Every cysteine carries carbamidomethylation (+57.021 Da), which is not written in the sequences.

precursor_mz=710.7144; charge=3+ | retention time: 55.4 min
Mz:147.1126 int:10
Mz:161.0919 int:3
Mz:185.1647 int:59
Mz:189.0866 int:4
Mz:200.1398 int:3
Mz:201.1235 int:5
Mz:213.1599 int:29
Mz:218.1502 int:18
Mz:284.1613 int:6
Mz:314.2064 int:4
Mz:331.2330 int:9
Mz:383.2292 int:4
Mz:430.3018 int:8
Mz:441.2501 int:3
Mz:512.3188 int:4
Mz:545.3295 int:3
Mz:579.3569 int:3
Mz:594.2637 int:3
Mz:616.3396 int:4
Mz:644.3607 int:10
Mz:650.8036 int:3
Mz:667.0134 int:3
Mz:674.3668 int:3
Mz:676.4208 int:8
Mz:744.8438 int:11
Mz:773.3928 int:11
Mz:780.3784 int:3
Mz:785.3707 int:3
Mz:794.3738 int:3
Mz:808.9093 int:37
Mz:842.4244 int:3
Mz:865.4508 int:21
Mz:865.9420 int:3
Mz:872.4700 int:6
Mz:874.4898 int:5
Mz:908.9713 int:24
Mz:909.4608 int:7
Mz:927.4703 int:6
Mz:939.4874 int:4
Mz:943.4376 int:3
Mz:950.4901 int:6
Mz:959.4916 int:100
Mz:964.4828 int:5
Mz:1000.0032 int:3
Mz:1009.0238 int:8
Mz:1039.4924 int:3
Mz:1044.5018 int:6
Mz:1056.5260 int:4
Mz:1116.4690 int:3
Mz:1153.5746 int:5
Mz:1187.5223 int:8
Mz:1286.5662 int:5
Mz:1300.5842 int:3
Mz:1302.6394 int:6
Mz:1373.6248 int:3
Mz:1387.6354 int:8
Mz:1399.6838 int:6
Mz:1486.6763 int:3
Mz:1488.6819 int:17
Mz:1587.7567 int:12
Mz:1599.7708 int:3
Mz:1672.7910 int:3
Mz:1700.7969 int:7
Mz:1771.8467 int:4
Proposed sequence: LVTSLASRPESDSLEDVIAK
Confidence: confident
Theoretical neutral mass: 2129.1216 Da
Precursor error: -0.1 ppm
Explained intensity: 65%
From protein: Presequence protease, mitochondrial (SMACR_03968, A0A8S9A362)
Residues: 743-762
Order taken from the database: S7-R8, P9-D12, S13-L14
Ions assigned:
147.1126,y1
161.0919,internal TS-CO
185.1647,a2
189.0866,internal TS
200.1398,y2-H2O
201.1235,y2-NH3
213.1599,b2
218.1502,y2
314.2064,b3
331.2330,y3
383.2292,b4-H2O
430.3018,y4
545.3295,y5
674.3668,y6
773.3928,y14^2
808.9093,y15^2
865.4508,y16^2
874.4898,y8
908.9713,y17^2
950.4901,y18-H2O^2
959.4916,y18^2
1009.0238,y19^2
1302.6394,y12
1599.7708,y15-NH3

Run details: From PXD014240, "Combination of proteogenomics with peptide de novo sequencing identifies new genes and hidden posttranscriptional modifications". Organism: Sordaria macrospora. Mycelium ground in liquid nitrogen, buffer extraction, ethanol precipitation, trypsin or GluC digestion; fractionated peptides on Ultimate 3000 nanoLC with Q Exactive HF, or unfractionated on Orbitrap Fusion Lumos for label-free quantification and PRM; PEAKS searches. Sample conditions: strain: R19027 (wild type); genotype: wild type; genome: PRJNA391581; material: mycelium; time: 7 days; medium: BMM liquid medium; method: trypsin digestion, pH 8. The protease here was trypsin.